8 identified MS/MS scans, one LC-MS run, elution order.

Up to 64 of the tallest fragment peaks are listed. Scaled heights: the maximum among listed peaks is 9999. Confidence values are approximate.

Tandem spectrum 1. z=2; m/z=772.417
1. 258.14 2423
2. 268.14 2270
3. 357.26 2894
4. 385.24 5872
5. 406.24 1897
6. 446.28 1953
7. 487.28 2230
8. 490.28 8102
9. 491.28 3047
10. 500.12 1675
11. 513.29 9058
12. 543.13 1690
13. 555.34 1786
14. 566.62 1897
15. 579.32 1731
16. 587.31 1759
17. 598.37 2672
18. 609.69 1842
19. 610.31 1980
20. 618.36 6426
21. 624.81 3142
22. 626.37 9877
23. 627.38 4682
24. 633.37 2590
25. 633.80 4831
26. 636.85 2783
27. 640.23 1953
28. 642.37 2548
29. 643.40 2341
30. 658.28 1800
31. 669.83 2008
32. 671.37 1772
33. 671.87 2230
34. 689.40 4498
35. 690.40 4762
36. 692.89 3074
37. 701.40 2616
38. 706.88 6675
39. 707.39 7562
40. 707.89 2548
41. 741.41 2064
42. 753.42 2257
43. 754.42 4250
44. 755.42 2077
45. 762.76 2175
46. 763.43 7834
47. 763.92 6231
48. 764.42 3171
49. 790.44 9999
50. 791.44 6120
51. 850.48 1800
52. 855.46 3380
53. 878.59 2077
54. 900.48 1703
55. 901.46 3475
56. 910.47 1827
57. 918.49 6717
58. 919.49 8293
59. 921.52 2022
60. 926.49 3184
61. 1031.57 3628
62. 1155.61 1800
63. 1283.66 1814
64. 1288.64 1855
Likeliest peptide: AALEQIQTAKTQEL
Estimated probability: 99%
Runners-up: nothing close
Annotation: [(357.26, "a(4)"), (385.24, "b(4)"), (490.28, "y(4)"), (491.28, "y(4) isotope"), (513.29, "b(5)"), (598.37, "a(6)"), (618.36, "y(5)"), (626.37, "b(6)"), (627.38, "b(6) isotope"), (642.37, "b(12)^2+"), (671.37, "y(6)-H2O"), (689.40, "y(6)"), (701.40, "y(12)^2+"), (706.88, "b(13)^2+"), (754.42, "b(7)"), (755.42, "b(7) isotope"), (763.43, "precursor-H2O^2+"), (790.44, "y(7)"), (791.44, "y(7) isotope"), (855.46, "b(8)"), (900.48, "y(8)-H2O"), (918.49, "y(8)"), (926.49, "b(9)"), (1031.57, "y(9)"), (1155.61, "b(11)"), (1283.66, "b(12)"), (1288.64, "y(11)")]

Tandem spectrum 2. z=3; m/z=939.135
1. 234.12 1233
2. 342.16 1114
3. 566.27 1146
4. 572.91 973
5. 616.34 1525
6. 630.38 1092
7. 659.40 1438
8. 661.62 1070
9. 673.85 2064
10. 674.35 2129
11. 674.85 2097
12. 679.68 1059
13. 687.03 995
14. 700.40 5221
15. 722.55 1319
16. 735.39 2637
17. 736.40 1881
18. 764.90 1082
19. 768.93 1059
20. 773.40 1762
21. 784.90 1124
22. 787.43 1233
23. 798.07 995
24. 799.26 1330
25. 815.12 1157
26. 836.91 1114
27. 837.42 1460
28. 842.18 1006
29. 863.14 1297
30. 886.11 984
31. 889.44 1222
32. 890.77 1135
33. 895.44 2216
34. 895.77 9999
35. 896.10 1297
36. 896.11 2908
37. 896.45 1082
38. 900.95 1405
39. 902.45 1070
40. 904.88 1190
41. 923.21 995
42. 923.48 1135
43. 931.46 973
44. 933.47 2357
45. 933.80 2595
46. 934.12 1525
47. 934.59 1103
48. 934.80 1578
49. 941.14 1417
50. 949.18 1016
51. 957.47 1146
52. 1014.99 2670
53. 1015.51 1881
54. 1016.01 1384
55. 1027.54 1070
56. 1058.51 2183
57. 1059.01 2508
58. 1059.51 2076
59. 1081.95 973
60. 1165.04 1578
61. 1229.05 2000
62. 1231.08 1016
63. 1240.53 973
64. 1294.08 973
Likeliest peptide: VKLKETC[Carbamidomethyl]VSGEDPTQGADLSPDEKVL
Estimated probability: 90%
Runners-up: nothing close
Annotation: [(616.34, "b(11)^2+"), (673.85, "b(12)^2+"), (687.03, "y(13)^2+"), (700.40, "y(6)"), (722.55, "b(13)^2+"), (735.39, "y(14)^2+"), (787.43, "y(7)"), (836.91, "b(15)^2+"), (886.11, "y(17)^2+"), (895.77, "b(25)^3+"), (900.95, "b(17)^2+"), (933.47, "precursor-H2O^3+"), (1014.99, "b(19)^2+"), (1015.51, "y(9)"), (1027.54, "b(9)-H2O"), (1058.51, "b(20)^2+"), (1165.04, "b(22)^2+ or y(22)-H2O^2+"), (1229.05, "b(23)^2+ or y(23)-H2O^2+")]

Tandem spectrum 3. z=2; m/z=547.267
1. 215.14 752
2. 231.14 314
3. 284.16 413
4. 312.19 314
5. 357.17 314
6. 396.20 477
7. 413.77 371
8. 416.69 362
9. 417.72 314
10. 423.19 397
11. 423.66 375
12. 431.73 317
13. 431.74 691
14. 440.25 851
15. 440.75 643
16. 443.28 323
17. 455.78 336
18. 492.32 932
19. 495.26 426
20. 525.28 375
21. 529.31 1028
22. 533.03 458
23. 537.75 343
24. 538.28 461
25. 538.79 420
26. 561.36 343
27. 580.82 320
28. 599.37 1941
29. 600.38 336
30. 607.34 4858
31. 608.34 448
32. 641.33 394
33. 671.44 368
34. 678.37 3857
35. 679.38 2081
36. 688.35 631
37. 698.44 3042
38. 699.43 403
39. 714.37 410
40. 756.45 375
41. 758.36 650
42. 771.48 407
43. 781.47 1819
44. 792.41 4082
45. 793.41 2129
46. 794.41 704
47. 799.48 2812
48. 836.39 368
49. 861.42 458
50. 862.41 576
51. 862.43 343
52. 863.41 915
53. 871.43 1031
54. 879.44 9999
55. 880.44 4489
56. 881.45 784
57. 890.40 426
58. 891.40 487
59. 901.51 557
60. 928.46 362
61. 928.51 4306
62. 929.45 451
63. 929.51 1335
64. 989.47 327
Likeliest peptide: DVSNADRLGF
Estimated probability: 99%
Runners-up: nothing close
Annotation: [(215.14, "b(2)"), (284.16, "b(3)-H2O"), (440.25, "y(8)^2+"), (492.32, "y(4)"), (538.28, "precursor-H2O^2+"), (607.34, "y(5)"), (608.34, "y(5) isotope"), (678.37, "y(6)"), (679.38, "y(6) isotope"), (758.36, "b(7)"), (792.41, "y(7)"), (793.41, "y(7) isotope"), (861.42, "y(8)-H2O"), (862.41, "y(8)-NH3"), (871.43, "b(8)"), (879.44, "y(8)"), (880.44, "y(8) isotope"), (928.51, "b(9)"), (929.45, "b(9) isotope")]

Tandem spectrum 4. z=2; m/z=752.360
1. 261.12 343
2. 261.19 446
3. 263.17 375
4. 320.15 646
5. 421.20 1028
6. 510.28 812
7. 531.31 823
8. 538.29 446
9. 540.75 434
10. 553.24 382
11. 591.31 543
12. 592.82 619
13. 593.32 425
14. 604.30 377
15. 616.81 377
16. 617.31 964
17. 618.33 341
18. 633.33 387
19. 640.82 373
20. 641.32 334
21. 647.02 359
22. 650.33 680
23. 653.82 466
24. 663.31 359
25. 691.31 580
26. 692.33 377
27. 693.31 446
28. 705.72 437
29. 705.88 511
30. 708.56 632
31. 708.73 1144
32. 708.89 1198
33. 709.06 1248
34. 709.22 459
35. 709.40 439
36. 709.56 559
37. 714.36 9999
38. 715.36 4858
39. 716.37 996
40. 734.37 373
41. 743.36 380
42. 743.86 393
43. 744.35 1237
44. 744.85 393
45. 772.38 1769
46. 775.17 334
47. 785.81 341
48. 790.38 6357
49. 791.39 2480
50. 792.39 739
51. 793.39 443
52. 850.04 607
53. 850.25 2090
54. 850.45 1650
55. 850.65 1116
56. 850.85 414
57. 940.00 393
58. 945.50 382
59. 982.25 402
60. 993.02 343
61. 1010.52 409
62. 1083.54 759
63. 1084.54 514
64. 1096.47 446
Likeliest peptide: VC[Carbamidomethyl]KSESVPPVTDW
Estimated probability: 99%
Runners-up: nothing close
Annotation: [(320.15, "y(2)"), (421.20, "y(3)"), (604.30, "b(5)"), (617.31, "y(5)"), (618.33, "y(5) isotope"), (663.31, "a(6)"), (691.31, "b(6)"), (714.36, "y(6)"), (715.36, "y(6) isotope"), (772.38, "b(7)-H2O"), (790.38, "b(7)"), (791.39, "b(7) isotope"), (1083.54, "b(10)"), (1084.54, "b(10) isotope")]

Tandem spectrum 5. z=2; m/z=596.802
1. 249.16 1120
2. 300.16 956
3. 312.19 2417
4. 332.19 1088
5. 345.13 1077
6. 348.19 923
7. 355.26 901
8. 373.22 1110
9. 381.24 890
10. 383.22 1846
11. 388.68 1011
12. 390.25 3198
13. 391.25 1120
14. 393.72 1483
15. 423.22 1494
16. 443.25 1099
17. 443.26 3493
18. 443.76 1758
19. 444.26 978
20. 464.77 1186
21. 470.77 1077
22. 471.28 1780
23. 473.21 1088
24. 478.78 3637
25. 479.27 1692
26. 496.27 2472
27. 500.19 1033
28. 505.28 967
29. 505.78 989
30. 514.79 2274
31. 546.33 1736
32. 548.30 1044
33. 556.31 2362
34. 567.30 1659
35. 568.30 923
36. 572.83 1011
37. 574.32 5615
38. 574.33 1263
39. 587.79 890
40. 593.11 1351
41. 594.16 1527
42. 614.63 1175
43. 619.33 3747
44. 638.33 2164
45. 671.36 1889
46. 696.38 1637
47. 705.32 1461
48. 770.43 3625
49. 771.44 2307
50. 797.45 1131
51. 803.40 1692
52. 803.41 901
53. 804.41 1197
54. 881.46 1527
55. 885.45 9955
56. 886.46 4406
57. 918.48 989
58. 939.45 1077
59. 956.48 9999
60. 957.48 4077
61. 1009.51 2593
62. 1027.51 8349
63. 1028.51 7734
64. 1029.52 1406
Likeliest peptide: KNFPSPVDAAF
Estimated probability: 99%
Runners-up: nothing close
Annotation: [(373.22, "b(3)-NH3"), (390.25, "b(3)"), (391.25, "b(3) isotope"), (423.22, "y(4)"), (443.26, "b(8)^2+"), (478.78, "b(9)^2+"), (556.31, "b(5)-H2O"), (574.32, "b(5)"), (587.79, "precursor-H2O^2+"), (619.33, "y(6)"), (671.36, "b(6)"), (770.43, "b(7)"), (771.44, "b(7) isotope"), (803.40, "y(8)"), (885.45, "b(8)"), (886.46, "b(8) isotope"), (939.45, "b(9)-NH3"), (956.48, "b(9)"), (957.48, "b(9) isotope"), (1009.51, "b(10)-H2O"), (1027.51, "b(10)")]

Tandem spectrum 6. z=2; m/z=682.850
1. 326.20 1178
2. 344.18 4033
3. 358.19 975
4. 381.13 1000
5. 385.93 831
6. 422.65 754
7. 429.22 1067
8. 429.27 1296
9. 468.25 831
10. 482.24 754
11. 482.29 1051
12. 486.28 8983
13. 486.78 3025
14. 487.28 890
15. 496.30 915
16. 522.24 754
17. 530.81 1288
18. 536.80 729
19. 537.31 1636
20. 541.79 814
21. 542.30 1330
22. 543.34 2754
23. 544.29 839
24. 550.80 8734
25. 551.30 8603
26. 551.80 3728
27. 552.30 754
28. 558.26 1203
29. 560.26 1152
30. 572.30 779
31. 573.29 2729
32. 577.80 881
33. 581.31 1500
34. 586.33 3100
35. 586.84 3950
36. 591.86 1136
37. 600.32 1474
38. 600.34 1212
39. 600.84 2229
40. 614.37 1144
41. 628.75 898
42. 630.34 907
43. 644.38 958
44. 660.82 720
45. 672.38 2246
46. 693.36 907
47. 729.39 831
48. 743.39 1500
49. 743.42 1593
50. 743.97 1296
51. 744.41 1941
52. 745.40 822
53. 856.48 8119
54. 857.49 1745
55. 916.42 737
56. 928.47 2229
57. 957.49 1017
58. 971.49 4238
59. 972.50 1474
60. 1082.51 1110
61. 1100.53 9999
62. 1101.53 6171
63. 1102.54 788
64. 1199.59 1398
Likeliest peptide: TAKELEALDEVF
Estimated probability: 99%
Runners-up: nothing close
Annotation: [(486.28, "b(9)^2+"), (543.34, "b(5)"), (544.29, "b(5) isotope"), (550.80, "b(10)^2+"), (644.38, "a(6)"), (672.38, "b(6)"), (693.36, "y(6)"), (743.42, "b(7)"), (856.48, "b(8)"), (857.49, "b(8) isotope"), (971.49, "b(9)"), (972.50, "b(9) isotope"), (1082.51, "b(10)-H2O"), (1100.53, "b(10)"), (1101.53, "b(10) isotope"), (1199.59, "b(11)")]

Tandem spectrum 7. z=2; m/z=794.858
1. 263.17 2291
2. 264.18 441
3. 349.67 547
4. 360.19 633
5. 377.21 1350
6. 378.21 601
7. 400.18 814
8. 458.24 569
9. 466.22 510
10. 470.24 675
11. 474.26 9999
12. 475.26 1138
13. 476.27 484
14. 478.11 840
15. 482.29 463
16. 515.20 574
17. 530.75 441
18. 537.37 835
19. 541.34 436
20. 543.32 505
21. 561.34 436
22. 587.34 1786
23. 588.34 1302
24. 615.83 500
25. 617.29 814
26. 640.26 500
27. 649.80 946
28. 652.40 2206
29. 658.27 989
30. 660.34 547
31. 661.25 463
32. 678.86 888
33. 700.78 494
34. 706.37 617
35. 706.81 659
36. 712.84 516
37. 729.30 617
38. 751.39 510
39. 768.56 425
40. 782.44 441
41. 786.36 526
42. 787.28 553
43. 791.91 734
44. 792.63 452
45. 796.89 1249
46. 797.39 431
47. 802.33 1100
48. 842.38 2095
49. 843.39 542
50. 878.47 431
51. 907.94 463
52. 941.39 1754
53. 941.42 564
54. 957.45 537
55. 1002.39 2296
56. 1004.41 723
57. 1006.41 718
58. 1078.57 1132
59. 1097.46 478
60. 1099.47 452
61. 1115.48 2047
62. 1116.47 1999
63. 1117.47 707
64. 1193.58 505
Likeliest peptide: IC[Carbamidomethyl]PQDGMEAIPNPF
Estimated probability: 90%
Runners-up: nothing close
Annotation: [(263.17, "y(2)"), (360.19, "y(3)-NH3"), (377.21, "y(3)"), (474.26, "y(4)"), (475.26, "y(4) isotope"), (482.29, "b(4)-NH3"), (587.34, "y(5)"), (640.26, "y(6)-H2O"), (658.27, "y(6)"), (802.33, "b(7)"), (957.45, "y(9)-H2O"), (1002.39, "b(9)"), (1097.46, "b(10)-H2O"), (1115.48, "b(10)")]

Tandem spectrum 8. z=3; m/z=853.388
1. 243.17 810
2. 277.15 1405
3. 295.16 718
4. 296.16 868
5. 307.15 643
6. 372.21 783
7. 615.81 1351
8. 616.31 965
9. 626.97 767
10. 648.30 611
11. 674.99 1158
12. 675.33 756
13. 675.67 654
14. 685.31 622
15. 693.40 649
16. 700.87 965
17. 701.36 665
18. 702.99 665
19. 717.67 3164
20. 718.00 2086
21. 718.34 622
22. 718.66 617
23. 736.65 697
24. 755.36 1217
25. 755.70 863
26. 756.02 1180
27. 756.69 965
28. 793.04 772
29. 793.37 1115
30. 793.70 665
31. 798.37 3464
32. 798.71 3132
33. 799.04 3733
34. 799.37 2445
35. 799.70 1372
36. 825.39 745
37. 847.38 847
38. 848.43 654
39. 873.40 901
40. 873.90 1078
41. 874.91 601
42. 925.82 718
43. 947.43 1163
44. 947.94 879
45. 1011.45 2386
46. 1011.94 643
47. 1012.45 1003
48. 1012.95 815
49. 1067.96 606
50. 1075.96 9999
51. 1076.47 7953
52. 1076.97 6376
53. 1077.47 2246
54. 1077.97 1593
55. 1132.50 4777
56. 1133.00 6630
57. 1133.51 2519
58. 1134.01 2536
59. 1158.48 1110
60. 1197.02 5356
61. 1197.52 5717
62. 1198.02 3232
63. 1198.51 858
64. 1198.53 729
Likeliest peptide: DNSRSNEGKLEGLTDEFEELEF
Estimated probability: 90%
Runners-up: nothing close
Annotation: [(277.15, "y(2)-H2O"), (295.16, "y(2)"), (615.81, "b(11)^2+"), (648.30, "y(5)-H2O"), (674.99, "b(18)^3+"), (700.87, "b(13)^2+"), (717.67, "b(19)^3+"), (755.36, "b(20)^3+"), (798.37, "b(21)^3+"), (847.38, "precursor-H2O^3+"), (873.90, "b(16)^2+"), (947.43, "b(17)^2+"), (1011.45, "b(18)^2+"), (1075.96, "b(19)^2+"), (1133.00, "b(20)^2+"), (1158.48, "y(9)"), (1197.52, "b(21)^2+")]

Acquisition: The sample analysed here came from Homo sapiens. The sample: material: neural retina; clinical group: healthy (no visual impairment). Protease used: chymotrypsin. The peptides were measured on timsTOF Pro 2. The fragment scans are low resolution (about ±0.5 m/z).